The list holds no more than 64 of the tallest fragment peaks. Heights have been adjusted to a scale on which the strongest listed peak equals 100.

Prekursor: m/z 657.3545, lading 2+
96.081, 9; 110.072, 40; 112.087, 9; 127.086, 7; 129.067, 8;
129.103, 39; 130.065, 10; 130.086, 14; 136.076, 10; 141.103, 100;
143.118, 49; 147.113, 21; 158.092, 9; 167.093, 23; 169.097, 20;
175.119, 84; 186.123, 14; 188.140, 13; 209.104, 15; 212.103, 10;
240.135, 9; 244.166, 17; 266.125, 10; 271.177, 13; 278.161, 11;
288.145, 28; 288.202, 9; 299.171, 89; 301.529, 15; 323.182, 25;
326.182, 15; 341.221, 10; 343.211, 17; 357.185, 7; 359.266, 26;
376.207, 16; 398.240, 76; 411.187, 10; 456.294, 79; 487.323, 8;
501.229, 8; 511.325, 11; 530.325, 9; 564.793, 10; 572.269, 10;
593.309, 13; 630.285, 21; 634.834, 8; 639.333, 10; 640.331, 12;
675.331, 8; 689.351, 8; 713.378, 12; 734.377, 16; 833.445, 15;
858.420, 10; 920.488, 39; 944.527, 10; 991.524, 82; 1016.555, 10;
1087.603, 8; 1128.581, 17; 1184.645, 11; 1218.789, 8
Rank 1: [Carbamidomethyl]-KHASVYDLPAR (uncertain, 60%) or K[Carbamidomethyl]HASVYDLPAR (outside chance, 30%)
Measured neutral mass: 1312.694 Da
Labelled peaks, assuming the first: 110.072: imm(H), 112.087: imm(R-NH3), 136.076: imm(Y), 158.092: y1-NH3, 175.119: y1, 186.123: b1, 323.182: b2, 326.182: y3-NH3, 343.211: y3, 376.207: b3-H2O, 456.294: y4, 564.793: y10 2+, 734.377: y6, 833.445: y7, 858.420: b7, 920.488: y8, 991.524: y9, 1128.581: y10

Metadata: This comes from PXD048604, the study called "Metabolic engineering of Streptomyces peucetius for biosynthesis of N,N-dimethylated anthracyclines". Species: Streptomyces peucetius subsp. caesius. Protease for the digest: trypsin. Mass spectrometer: Q Exactive HF. Fragmentation method: HCD.